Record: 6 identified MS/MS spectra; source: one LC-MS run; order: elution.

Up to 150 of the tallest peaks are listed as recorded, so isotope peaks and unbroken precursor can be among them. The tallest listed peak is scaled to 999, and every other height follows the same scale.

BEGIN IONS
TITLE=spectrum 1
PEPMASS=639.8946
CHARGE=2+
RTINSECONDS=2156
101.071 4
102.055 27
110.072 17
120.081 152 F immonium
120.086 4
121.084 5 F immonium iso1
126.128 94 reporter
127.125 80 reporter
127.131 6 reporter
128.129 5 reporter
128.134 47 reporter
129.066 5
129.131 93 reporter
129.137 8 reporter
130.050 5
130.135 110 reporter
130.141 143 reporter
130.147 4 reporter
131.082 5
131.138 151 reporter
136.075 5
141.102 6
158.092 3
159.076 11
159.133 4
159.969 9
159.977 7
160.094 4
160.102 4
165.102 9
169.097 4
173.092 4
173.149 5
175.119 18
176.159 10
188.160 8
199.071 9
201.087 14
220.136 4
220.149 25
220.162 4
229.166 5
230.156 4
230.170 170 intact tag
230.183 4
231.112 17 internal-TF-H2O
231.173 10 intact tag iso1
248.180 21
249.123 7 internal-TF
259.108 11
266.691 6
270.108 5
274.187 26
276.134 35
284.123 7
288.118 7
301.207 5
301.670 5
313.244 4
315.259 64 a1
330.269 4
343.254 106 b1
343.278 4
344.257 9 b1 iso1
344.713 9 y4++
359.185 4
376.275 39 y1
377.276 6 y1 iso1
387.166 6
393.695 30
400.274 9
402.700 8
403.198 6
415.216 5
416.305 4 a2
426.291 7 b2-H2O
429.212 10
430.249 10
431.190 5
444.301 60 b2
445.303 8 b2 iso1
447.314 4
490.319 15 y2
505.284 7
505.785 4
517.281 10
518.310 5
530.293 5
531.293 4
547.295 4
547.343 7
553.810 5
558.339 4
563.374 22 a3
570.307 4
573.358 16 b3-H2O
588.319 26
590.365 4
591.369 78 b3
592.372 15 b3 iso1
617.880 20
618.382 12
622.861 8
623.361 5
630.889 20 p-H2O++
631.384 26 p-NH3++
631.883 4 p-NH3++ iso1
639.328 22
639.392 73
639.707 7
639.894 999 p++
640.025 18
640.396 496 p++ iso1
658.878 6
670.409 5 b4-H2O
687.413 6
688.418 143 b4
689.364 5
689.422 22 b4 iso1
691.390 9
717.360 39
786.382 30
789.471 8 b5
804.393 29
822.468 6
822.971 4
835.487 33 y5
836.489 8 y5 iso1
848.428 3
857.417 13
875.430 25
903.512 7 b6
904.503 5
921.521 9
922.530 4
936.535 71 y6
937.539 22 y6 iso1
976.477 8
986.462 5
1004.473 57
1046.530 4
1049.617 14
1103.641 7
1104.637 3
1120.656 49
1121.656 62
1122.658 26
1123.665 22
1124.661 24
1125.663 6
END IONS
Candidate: (+229.16)-ITFPTNK(+229.16)
Estimated confidence: very high
Not ruled out: n/a
PTMs: a TMT 6/10/11-plex tag on the N-terminus and a TMT 6/10/11-plex tag on K7; Matched intensity: 74%; Observed mass: 1277.775 Da

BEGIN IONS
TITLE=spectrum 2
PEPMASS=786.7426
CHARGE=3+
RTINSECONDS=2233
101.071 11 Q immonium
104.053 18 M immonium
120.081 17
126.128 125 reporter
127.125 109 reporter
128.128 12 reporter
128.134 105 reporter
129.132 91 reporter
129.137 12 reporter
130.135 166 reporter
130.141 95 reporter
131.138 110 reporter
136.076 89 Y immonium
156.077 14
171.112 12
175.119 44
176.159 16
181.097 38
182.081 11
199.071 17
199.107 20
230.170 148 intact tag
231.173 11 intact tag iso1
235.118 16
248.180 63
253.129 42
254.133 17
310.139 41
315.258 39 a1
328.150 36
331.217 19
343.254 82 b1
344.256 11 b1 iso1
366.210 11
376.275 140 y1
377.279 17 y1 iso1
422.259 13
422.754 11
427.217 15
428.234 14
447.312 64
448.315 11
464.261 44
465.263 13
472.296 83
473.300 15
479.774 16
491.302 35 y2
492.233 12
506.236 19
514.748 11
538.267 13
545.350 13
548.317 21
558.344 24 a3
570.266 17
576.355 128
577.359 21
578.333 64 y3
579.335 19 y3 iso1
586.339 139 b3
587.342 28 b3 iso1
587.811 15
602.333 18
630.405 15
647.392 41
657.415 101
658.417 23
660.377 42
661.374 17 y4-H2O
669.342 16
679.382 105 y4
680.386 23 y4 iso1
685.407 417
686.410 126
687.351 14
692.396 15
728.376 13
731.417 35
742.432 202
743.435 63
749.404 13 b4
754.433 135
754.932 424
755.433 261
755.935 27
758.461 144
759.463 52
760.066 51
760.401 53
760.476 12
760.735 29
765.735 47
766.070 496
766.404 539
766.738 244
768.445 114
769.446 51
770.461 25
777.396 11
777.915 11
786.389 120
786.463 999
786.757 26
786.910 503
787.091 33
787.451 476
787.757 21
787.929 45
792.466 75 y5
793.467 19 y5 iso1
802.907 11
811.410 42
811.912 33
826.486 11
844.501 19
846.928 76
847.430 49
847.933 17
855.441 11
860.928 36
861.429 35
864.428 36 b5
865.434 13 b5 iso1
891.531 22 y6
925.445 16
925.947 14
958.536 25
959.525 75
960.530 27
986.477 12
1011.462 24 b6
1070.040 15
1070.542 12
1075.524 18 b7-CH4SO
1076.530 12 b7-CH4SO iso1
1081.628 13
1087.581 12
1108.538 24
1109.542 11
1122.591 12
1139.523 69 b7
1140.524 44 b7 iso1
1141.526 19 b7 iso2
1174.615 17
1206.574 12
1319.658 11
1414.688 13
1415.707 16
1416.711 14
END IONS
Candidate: (+229.16)-IQDYDM(+15.99)QPTEVLTSDK(+229.16) at M+1
Estimated confidence: very high
Not ruled out: n/a
PTMs: a TMT 6/10/11-plex tag on the N-terminus, oxidation on M6 and a TMT 6/10/11-plex tag on K16; Matched intensity: 22%; Protein: Protein HflC (hflC, A0A6P1ZMA4); Taxon: Oceanidesulfovibrio marinus; Observed mass: 2357.206 Da (M+1 peak)

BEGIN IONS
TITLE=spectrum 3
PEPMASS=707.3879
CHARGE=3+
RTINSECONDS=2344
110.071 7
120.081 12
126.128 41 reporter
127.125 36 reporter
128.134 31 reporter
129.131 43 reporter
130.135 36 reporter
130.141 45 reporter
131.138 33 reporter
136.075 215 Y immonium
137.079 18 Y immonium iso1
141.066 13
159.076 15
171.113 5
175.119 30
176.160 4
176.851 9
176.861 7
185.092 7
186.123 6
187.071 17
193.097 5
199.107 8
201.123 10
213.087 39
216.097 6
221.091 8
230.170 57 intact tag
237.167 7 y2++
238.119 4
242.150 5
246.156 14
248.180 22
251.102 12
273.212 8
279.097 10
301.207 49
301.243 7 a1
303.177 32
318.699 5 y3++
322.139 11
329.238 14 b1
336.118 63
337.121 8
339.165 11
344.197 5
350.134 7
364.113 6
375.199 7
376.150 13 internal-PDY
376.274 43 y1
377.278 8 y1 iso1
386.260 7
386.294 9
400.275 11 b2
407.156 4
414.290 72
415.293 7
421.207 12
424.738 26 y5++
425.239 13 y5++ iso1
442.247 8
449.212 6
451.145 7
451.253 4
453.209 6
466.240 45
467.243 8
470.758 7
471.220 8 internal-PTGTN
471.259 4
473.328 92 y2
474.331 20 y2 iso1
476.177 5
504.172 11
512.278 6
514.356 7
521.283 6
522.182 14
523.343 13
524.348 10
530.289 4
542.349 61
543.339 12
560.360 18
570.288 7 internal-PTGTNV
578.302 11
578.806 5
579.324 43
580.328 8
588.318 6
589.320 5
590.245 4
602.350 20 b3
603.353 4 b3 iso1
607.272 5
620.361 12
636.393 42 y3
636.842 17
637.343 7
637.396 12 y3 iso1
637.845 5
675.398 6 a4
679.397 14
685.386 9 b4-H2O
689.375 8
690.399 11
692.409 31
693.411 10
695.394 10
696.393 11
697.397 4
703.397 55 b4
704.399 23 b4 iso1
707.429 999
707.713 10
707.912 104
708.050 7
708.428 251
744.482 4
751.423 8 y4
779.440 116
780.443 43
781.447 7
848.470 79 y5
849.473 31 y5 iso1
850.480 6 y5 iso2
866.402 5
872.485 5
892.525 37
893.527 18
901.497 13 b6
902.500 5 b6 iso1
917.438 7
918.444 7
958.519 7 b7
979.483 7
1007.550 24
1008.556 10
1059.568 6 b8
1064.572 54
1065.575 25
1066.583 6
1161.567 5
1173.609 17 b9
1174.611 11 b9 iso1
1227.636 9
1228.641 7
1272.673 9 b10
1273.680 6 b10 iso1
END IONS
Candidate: (+229.16)-VAW(+15.99)TPTGTNVPDYPK(+229.16)
Estimated confidence: high
Not ruled out: n/a
PTMs: a TMT 6/10/11-plex tag on the N-terminus, oxidation on W3 and a TMT 6/10/11-plex tag on K15; Matched intensity: 30%; Observed mass: 2119.142 Da

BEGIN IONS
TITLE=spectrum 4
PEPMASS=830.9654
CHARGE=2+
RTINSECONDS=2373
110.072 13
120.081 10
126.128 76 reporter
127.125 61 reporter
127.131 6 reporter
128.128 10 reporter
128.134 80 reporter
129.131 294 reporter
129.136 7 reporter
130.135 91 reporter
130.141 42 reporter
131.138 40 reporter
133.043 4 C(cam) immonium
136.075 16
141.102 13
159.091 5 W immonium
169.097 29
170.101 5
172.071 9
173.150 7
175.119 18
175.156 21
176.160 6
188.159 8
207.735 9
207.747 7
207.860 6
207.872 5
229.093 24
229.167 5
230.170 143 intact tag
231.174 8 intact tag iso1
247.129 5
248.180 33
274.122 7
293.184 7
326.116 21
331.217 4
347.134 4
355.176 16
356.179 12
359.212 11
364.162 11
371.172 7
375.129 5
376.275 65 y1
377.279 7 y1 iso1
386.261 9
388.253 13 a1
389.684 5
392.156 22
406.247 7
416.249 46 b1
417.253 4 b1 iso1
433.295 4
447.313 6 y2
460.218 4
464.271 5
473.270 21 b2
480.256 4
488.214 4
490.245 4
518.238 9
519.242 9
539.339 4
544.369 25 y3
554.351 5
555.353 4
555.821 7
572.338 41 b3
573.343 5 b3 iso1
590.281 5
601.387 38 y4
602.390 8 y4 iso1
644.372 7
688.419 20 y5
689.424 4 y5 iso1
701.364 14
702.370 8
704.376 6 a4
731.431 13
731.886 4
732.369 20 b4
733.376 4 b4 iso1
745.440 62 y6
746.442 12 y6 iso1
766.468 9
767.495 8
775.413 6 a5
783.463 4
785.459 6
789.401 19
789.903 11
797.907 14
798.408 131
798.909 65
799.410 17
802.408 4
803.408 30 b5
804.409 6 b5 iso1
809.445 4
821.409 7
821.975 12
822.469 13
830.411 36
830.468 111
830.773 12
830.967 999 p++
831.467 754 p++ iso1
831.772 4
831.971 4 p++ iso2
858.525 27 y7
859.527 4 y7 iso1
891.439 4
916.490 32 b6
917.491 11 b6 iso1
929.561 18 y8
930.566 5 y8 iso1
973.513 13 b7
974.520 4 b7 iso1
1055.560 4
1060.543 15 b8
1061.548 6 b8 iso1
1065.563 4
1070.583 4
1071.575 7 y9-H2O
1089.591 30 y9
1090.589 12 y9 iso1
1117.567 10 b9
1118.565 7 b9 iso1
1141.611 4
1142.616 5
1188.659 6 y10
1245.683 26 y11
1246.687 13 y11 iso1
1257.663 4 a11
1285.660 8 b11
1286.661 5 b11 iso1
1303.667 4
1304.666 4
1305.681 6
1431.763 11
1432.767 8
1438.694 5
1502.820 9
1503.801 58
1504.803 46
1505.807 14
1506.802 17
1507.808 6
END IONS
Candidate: (+229.16)-WGVC(+57.02)ALGSGPAK(+229.16)
Estimated confidence: very high
Not ruled out: n/a
PTMs: a TMT 6/10/11-plex tag on the N-terminus, carbamidomethylation on C4 and a TMT 6/10/11-plex tag on K12; Matched intensity: 73%; Protein: DUF4198 domain-containing protein (DQK91_18590, A0A6P1ZCS2); Taxon: Oceanidesulfovibrio marinus; Observed mass: 1659.916 Da

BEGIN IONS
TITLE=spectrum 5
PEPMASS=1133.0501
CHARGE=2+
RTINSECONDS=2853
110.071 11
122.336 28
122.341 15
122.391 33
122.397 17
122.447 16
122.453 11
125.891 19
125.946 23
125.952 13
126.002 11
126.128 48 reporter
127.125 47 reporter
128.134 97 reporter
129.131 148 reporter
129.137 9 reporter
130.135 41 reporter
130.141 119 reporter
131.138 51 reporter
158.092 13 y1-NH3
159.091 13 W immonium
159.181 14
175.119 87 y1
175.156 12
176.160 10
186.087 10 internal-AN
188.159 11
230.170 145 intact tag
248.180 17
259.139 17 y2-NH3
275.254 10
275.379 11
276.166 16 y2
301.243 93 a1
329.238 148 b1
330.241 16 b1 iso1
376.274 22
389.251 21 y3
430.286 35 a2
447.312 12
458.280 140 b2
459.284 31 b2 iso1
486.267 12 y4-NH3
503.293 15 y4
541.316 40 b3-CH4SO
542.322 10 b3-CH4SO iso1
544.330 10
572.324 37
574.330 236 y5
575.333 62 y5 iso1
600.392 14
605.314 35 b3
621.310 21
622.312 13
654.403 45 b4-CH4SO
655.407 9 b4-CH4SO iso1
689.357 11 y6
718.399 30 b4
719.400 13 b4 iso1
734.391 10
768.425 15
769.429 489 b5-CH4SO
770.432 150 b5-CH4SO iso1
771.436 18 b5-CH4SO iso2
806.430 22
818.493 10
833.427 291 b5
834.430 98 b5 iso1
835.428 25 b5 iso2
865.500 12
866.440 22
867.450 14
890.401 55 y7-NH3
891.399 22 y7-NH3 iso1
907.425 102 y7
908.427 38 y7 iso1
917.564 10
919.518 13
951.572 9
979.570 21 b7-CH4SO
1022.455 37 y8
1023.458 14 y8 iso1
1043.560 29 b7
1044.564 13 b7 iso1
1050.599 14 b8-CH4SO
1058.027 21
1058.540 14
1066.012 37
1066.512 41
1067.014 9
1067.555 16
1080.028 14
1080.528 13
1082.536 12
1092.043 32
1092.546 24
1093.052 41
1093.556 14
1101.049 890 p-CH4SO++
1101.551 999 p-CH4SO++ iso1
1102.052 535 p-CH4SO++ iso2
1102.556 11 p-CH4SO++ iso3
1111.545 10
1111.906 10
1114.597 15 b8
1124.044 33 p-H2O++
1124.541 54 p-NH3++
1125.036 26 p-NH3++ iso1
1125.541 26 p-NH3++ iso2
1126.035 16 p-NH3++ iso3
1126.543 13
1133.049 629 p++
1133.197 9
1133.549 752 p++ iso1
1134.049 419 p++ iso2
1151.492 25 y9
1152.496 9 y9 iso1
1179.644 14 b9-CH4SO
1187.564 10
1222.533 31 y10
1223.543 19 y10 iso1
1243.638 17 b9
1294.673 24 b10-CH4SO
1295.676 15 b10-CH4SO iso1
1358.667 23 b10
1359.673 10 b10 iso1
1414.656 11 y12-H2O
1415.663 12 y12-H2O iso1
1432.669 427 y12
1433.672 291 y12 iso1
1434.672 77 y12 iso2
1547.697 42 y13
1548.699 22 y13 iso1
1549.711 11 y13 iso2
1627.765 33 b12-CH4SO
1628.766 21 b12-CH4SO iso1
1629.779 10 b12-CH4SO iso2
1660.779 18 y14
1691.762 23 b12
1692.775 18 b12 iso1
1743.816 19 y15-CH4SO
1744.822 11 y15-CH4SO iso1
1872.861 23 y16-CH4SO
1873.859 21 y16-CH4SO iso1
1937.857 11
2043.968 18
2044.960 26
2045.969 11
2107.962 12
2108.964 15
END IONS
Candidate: (+229.16)-VEM(+15.99)LDPLAEDW(+31.99)DANLTR
Estimated confidence: high
Not ruled out: n/a
PTMs: a TMT 6/10/11-plex tag on the N-terminus, oxidation on M3 and dioxidation on W11; Matched intensity: 90%; Observed mass: 2264.086 Da

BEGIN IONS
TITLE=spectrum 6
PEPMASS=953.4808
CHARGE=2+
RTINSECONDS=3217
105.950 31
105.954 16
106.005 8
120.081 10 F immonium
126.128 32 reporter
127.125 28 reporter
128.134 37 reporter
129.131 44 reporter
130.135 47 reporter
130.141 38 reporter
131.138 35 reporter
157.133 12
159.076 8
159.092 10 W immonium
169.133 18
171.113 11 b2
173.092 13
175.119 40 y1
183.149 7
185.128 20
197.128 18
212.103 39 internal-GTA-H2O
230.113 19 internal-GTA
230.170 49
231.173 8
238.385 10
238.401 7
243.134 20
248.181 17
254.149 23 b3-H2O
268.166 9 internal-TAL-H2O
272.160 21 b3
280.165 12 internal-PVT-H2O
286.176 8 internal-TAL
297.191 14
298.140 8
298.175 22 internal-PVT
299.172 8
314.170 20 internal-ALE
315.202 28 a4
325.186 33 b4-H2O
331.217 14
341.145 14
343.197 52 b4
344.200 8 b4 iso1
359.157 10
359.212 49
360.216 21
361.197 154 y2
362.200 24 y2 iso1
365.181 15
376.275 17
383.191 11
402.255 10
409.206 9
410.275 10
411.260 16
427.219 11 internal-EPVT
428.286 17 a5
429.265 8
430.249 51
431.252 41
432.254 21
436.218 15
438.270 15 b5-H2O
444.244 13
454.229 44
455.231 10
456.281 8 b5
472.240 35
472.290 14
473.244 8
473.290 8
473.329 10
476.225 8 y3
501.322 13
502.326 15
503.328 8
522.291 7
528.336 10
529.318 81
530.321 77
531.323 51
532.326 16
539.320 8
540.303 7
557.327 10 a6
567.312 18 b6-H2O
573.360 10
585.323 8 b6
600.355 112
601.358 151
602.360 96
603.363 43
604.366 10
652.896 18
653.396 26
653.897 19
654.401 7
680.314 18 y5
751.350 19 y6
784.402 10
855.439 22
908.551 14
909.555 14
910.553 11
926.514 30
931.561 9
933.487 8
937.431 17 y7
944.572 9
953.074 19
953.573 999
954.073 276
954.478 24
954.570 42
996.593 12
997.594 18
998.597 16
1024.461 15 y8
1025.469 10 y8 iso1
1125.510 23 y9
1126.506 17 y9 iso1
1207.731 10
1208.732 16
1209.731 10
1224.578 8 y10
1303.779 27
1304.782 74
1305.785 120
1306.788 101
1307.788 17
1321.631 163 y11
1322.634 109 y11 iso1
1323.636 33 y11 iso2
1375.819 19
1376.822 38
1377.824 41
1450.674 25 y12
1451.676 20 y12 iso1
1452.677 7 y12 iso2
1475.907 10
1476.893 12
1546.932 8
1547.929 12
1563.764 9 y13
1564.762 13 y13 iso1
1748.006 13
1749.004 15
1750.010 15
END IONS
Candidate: IGTALEPVTSWAGFDWR
Estimated confidence: very high
Not ruled out: n/a
PTMs: none; Matched intensity: 28%; Protein: Ferrous iron transport protein B (feoB, A0ABX6NGD5); Taxon: Oceanidesulfovibrio marinus; Observed mass: 1904.947 Da

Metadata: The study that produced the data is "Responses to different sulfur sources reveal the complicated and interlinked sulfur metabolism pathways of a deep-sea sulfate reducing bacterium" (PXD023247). The sample under study is from Oceanidesulfovibrio marinus. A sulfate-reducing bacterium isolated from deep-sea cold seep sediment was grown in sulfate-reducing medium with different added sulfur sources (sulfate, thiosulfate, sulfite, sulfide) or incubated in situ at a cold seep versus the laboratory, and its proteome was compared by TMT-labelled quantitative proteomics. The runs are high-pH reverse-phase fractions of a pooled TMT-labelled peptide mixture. Experimental condition: run type: fraction series; strain: CS1; material: cells. Proteins were cut into peptides with trypsin. Fragmentation was carried out by HCD, with Q Exactive Plus as the instrument.